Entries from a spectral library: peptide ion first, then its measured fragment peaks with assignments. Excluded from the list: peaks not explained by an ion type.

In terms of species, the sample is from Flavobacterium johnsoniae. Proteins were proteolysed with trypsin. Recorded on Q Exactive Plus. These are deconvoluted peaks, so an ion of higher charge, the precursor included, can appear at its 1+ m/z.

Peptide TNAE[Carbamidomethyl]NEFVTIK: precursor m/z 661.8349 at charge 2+
120.081 11 F immonium
129.102 34 y1-H2O
130.087 18 y1-NH3
147.113 40 y1
188.104 9 a2
198.088 7 b2-H2O
199.071 14 b2-NH3
201.125 5 int. VT
216.098 100 b2
226.083 3 int. NE-H2O
230.114 13 int. AE[Carbamidomethyl]-CO
244.093 9 int. NE
258.109 15 int. AE[Carbamidomethyl]
260.197 15 y2
270.109 8 b3-NH3
287.136 38 b3
361.245 68 y3
391.162 9 int. NEF
456.171 9 b4-NH3
460.312 15 y4
473.202 3 b4
570.221 3 b5-NH3
607.383 30 y5
699.253 5 b6-NH3
736.418 21 y6
850.466 82 y7
1036.524 44 y8
1107.570 78 y9
P(correct): 0.90